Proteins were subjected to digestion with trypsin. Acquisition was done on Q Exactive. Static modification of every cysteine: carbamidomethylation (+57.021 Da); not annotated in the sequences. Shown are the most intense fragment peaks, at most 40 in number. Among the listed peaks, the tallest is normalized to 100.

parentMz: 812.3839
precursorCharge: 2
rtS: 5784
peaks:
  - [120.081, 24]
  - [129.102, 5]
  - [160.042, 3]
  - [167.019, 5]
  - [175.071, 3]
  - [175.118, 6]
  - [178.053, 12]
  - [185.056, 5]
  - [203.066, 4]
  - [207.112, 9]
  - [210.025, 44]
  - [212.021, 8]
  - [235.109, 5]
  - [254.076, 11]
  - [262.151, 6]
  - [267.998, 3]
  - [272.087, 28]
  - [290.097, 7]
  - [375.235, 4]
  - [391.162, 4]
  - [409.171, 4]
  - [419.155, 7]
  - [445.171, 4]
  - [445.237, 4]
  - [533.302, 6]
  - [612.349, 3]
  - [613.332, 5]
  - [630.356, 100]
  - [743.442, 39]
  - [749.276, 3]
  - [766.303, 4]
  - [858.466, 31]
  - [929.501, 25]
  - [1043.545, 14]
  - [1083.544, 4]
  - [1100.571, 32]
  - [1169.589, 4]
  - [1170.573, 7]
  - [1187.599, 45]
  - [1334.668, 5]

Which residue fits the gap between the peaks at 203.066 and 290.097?
The gap equals 87.031 and corresponds to serine (S), which has a residue mass of 87.032.

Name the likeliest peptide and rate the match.
DSSFSGNADLPGTLSR - 99%

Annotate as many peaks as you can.
y1 = 175.12, y2 = 262.15, y3 = 375.24, y5 = 533.30, y6 = 630.36, y7 = 743.44, y8 = 858.47, y9 = 929.50, y10 = 1043.55, y11 = 1100.57, y12 = 1187.60, y13 = 1334.67, b2 = 203.07, b3 = 290.10, b8 = 766.30, y6-18 = 612.35, y6-17 = 613.33, y11-17 = 1083.54, y12-18 = 1169.59, y12-17 = 1170.57, b2-18 = 185.06, b3-18 = 272.09, b4-18 = 419.16, b8-17 = 749.28, a2 = 175.07, internal-SF-28 = 207.11, internal-SF = 235.11, internal-SSFS = 409.17, Imm-F = 120.08

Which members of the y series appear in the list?
y1, y2, y3, y5, y6, y7, y8, y9, y10, y11, y12 and y13.

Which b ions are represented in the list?
b2, b3 and b8.